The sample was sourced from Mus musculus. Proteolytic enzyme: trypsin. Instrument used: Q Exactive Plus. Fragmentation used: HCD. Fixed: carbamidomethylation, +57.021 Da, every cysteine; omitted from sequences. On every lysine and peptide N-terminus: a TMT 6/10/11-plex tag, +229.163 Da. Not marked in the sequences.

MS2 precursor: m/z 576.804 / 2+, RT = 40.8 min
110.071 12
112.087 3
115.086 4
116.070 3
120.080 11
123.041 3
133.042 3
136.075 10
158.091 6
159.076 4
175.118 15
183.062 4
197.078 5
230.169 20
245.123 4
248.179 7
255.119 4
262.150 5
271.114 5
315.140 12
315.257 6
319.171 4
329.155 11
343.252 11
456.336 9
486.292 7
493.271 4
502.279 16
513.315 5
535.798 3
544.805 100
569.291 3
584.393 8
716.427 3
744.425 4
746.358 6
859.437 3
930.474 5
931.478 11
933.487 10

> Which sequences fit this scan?
LLQCM[Oxidation]SR (prob. 99%)

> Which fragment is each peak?
175.118: y1; 262.150: y2; 343.252: b1; 456.336: b2; 584.393: b3; 744.425: b4; 158.091: y1-NH3; 245.123: y2-NH3; 746.358: y6-CH4SO; 315.257: a1; 716.427: a4; 544.805: precursor-CH4SO^2; 112.087: imm R-NH3; 133.042: imm C(cam); 230.169: whole tag

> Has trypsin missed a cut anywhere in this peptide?
No missed cleavages.